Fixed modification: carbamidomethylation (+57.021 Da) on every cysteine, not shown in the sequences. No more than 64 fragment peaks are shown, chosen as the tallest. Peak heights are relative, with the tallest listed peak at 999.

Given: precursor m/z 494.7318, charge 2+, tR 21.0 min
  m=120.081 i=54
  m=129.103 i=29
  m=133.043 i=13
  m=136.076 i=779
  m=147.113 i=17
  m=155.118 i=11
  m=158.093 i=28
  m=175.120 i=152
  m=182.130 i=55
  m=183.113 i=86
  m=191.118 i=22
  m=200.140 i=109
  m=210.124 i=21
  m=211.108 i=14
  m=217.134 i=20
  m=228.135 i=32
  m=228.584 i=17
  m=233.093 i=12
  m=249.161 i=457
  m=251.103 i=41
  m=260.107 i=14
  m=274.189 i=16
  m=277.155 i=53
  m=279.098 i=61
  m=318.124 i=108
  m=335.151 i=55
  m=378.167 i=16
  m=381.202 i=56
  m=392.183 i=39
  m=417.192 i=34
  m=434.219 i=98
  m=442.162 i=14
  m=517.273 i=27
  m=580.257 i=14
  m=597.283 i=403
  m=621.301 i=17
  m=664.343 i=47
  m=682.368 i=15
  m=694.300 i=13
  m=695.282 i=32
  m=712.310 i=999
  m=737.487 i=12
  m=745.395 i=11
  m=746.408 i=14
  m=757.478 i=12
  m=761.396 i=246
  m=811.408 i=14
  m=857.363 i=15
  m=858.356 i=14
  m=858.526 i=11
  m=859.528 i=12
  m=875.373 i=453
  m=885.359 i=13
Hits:
* LYDYVCR 99%
Modified residues: only the fixed ones; Explained intensity: 79%; Bonds covered: 6 of 6; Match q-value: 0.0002; Precursor neutral mass: 987.449 Da
Labelled peaks: 133.043 is C(cam) immonium | 136.076 is Y immonium | 158.093 is y1-NH3 | 175.120 is y1 | 249.161 is a2 | 251.103 is internal-YD-CO | 260.107 is internal-VC | 277.155 is b2 | 279.098 is internal-YD | 318.124 is y2-NH3 | 335.151 is y2 | 378.167 is internal-DYV | 392.183 is b3 | 417.192 is y3-NH3 | 434.219 is y3 | 442.162 is internal-YDY | 580.257 is y4-NH3 | 597.283 is y4 | 694.300 is y5-H2O | 695.282 is y5-NH3 | 712.310 is y5 | 857.363 is y6-H2O | 875.373 is y6

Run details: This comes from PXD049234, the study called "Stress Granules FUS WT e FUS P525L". The biological source of the sample is Homo sapiens. The study characterises the protein content of stress granules in a neural human cell model carrying wild-type FUS or the ALS-linked FUS P525L mutant. Stress granules induced by arsenite were immunoprecipitated through GFP-tagged G3BP1, with beads-only controls, in triplicate. The sample: material: stress granule immunoprecipitate; genotype: FUS P525L; treatment: anti-GFP pull-down (GFP-G3BP1); stress: sodium arsenite 0.5 mM. The peptides result from digestion with trypsin. Recorded with HCD fragmentation (instrument: Orbitrap Exploris 480).